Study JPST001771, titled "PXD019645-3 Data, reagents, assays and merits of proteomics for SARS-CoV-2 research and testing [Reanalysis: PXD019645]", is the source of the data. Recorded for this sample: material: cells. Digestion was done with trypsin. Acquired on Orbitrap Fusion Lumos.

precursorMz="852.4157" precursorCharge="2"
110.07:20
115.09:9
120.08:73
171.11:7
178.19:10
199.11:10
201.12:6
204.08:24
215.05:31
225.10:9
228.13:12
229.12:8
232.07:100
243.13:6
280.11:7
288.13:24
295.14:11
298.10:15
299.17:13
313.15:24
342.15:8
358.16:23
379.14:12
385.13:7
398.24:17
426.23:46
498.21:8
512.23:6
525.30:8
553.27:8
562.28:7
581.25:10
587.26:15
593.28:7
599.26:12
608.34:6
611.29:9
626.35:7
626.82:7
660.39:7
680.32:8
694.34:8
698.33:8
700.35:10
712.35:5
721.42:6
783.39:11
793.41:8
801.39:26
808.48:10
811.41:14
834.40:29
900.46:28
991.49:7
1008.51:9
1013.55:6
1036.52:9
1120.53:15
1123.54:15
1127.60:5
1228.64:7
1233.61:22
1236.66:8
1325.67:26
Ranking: {"AC[+57.0215]FPTNIVTLC[+57.0215]HSIA": 0.99}
Modifications: carbamidomethylation on C2 and carbamidomethylation on C11 | Chemical formula: C74H118N20O22S2 | Calculated monoisotopic mass: 1702.8171 Da | Error: -0.1 ppm | Explained intensity: 46% | Bonds covered: 9 of 14
Peak identities: {"immonium H": 110.07, "immonium F": 120.08, "a2": 204.08, "b2": 232.07, "int. PTN-H2O": 295.14, "int. PTN": 313.15, "b3": 379.14, "int. C[+57.0215]HS": 385.13, "int. LC[+57.0215]HS": 498.21, "int. TLC[+57.0215]H": 512.23, "int. PTNIV": 525.30, "y5": 587.26, "int. PTNIVT": 626.35, "y6": 700.35, "y7-H2O": 783.39, "y7": 801.39, "y8": 900.46, "y9": 1013.55, "y10": 1127.60, "y11": 1228.64, "y12": 1325.67}